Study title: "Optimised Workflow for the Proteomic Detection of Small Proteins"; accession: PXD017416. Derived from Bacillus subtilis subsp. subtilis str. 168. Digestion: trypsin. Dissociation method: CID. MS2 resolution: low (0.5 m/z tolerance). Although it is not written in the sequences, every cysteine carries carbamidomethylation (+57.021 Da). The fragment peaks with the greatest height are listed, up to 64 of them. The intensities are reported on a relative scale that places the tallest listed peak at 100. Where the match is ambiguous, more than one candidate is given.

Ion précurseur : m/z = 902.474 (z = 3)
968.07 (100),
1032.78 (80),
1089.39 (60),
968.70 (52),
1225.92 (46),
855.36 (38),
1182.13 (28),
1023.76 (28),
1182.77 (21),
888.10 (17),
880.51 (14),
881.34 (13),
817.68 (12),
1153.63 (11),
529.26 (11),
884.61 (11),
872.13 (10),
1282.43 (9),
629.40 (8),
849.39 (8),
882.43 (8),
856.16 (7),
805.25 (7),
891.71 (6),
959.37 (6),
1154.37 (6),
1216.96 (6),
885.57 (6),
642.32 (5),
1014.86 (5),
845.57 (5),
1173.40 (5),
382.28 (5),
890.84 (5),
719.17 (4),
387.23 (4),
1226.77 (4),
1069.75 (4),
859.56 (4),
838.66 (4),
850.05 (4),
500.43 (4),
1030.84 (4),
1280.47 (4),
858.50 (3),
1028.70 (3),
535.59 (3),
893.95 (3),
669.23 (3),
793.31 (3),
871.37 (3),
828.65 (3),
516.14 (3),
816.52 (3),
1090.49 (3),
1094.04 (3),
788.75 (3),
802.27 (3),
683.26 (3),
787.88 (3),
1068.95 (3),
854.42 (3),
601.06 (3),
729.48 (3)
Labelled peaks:
- 382.28: b4-H2O
- 529.26: b5
- 642.32: b6
- 719.17: y13^2
- 817.68: y23^3
- 828.65: y7
- 855.36: y16^2 or y24^3
- 968.07: y18^2
- 1023.76: y19-H2O^2
- 1032.78: y19^2
- 1069.75: y10
- 1089.39: y20^2
- 1153.63: y21^2
- 1182.13: y22^2
- 1225.92: y23^2
- 1282.43: y24^2
Rank 1: (carb)-VLSGEIEPQTGDVHMSPGERLAVLK (0.85)
Calculated mass: 2704.3854 Da
Matched intensity: 59%
Cleavages seen: 10 of 24
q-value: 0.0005
From protein: Uncharacterized ABC transporter ATP-binding protein YkpA (ykpA, O31716)
Residues: 46-70
Organism: Bacillus subtilis